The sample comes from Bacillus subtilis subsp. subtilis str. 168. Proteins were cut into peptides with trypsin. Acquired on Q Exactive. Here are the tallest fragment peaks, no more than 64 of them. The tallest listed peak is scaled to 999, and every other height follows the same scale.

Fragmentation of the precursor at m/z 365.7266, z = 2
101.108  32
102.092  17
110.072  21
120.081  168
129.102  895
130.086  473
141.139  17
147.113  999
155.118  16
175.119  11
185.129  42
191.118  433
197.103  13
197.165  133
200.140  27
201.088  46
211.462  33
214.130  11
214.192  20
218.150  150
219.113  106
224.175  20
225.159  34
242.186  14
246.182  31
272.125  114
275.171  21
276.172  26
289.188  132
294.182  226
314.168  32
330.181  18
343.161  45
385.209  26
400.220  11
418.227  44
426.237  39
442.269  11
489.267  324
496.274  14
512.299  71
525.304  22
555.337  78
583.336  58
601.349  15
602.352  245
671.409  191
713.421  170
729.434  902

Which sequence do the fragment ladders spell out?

The precursor's neutral mass is 729.439 Da, given m/z 365.7266 and charge 2+.

Beginning at water plus a proton (19.018), read the y ions from the C-terminus:
y1 147.113: +128.095 = K
y2 218.150: +71.037 = A
y3 289.188: +71.038 = A
y4 418.227: +129.039 = E
y5 489.267: +71.040 = A
y6 602.352: +113.085 = L/I
Delta mass, final y ion to intact peptide (MH+): 128.09 = K

The b-ion series, read from the N-terminus, with a start of 1.007 (one proton):
b2 242.186: +241.179 = tentatively K + L/I, order unknown
b4 442.269: +200.083 = tentatively A + E, order unknown
(MH+ - H2O) less the final b ion: 270.17 = a gap (residues unknown)

The matching sequence is KIAEAAK, which has a calculated mass of 729.438 Da. Caveat: nothing in these steps tells L from I.

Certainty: firm
Peak assignments: 101.108 is a(1), 129.102 is y(1)-H2O, 130.086 is y(1)-NH3, 147.113 is y(1), 200.140 is y(2)-H2O, 214.192 is a(2), 218.150 is y(2), 224.175 is b(2)-H2O, 225.159 is b(2)-NH3, 242.186 is b(2), 272.125 is int. AEA, 289.188 is y(3), 343.161 is int. AEAA, 385.209 is int. IAEA, 400.220 is y(4)-H2O, 418.227 is y(4), 442.269 is b(4), 489.267 is y(5), 496.274 is b(5)-NH3, 602.352 is y(6)